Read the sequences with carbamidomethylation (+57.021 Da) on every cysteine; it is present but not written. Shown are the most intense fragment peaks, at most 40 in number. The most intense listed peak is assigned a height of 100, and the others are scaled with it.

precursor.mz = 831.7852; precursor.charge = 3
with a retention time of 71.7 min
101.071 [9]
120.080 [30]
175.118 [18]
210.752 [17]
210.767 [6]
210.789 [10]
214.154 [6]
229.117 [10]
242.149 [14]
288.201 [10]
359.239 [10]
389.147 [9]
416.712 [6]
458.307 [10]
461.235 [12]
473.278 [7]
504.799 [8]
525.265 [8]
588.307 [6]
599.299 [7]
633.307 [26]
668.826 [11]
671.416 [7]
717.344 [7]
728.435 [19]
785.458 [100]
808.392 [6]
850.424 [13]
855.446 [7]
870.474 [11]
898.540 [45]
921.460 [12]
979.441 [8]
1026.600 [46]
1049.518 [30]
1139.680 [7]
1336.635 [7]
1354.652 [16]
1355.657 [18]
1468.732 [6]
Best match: LPSPGPATEAQFSAIQLGGNVVALR - confident, 99%
PTMs: none
Monoisotopic mass: 2492.3387 Da
Matched intensity: 70%
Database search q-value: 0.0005
Protein match: Uncharacterized protein LOC116303199 (LOC116303199, A0A6P8IQL5)
Location: 522-546
Termini: one end was not made by the enzyme
Peak annotations: 101.071 imm(Q), 120.080 imm(F), 175.118 y1, 214.154 int(IQ-CO), 242.149 int(IQ), 288.201 y2, 359.239 y3, 458.307 y4, 671.416 y6, 728.435 y7, 785.458 y8, 850.424 b9, 898.540 y9, 921.460 b10, 1026.600 y10, 1049.518 b11, 1139.680 y11, 1336.635 b14-H2O, 1354.652 b14, 1355.657 b14 iso1

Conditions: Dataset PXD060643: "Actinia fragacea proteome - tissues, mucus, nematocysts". The sample is from Actinia fragacea. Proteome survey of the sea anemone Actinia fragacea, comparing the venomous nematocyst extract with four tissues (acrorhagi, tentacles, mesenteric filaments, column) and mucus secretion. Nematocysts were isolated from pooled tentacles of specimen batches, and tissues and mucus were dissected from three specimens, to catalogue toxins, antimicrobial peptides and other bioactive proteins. Experimental condition: extract: SDT buffer protein extract, trypsin digest. The digest was prepared with trypsin. The instrument used was Q Exactive HF.